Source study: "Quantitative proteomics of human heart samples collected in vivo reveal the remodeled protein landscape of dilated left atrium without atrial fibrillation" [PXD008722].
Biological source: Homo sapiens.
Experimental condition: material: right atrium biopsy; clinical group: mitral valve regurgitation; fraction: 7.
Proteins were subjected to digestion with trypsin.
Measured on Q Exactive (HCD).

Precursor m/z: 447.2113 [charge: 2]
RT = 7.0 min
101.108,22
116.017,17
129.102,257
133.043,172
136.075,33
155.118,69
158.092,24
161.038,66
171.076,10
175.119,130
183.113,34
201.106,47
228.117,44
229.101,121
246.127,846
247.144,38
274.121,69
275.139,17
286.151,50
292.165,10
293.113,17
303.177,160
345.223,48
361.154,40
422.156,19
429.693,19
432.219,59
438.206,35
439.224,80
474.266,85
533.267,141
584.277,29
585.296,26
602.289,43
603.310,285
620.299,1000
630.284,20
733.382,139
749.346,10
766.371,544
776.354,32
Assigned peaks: 175.119 [y1 +R], 303.177 [y2 +Q], 432.219 [y3 +E], 533.267 [y4 +T], 620.299 [y5 +S], 733.382 [y6 +L], 274.121 [b2 +C(+57.02)L], 361.154 [b3 +S], 158.092 [y1-NH3], 286.151 [y2-NH3], 602.289 [y5-H2O], 133.043 [a1], 246.127 [a2], 438.206 [prec-H2O++]
Leading candidate: C(+57.02)LSTEQR
Chance of being right: 0.99
Monoisotopic mass: 892.4073 Da
Mass error: +0.9 ppm
Matched intensity: 59%
Bonds covered: 6 of 6
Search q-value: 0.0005
Source protein: Sorbin and SH3 domain-containing protein 1 (SORBS1, Q9BX66)
Protein positions: 1159-1165
Taxon: Homo sapiens
Neutral mass: 892.408 Da